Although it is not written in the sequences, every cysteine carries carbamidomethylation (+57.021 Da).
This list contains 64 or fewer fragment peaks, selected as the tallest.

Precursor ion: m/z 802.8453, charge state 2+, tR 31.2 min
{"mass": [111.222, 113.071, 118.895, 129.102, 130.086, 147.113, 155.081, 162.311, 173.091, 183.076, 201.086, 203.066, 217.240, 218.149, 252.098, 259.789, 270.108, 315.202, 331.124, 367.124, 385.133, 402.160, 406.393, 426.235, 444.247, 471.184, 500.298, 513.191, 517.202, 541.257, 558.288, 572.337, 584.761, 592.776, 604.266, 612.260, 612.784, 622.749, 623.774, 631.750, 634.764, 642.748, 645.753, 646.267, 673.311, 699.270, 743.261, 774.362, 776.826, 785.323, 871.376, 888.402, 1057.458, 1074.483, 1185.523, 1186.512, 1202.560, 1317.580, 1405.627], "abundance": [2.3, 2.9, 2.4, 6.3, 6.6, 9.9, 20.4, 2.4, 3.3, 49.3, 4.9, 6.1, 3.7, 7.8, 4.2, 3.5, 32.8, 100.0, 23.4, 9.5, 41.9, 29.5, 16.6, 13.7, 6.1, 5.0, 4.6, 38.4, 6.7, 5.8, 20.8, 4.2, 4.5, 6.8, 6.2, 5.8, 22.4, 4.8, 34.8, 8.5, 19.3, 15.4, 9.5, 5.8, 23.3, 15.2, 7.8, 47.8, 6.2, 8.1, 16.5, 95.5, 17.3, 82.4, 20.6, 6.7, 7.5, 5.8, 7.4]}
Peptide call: (+42.01)-SASDQWNTDNEPAK
Chance of being right: 99%
Formula: C66H97N19O28; Theoretical neutral mass: 1603.6750 Da; Backbone bonds with an ion: 12 of 13; Source protein: Ephexin-1 (NGEF, Q8N5V2); Position in protein: 16-29; Neutral mass: 1603.676 Da; Residues whose order the peaks leave open: S1-A2
Peak annotations:
129.102 → y1-H2O
130.086 → y1-NH3
147.113 → y1
173.091 → a2
183.076 → b2-H2O
201.086 → b2
203.066 → int(SD)
218.149 → y2
270.108 → b3-H2O
315.202 → y3
331.124 → int(SDQ)
385.133 → b4-H2O
402.160 → int(ASDQ)
426.235 → y4-H2O
444.247 → y4
513.191 → b5-H2O
517.202 → int(SDQW)
541.257 → y5-NH3
558.288 → y5
592.776 → y10-H2O^2
673.311 → y6
699.270 → b6-H2O
774.362 → y7
871.376 → y8-NH3
888.402 → y8
1057.458 → y9-NH3
1074.483 → y9
1185.523 → y10-NH3
1202.560 → y10
1317.580 → y11

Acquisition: Sample species: Homo sapiens. Protease: trypsin. Peptides were fragmented with HCD.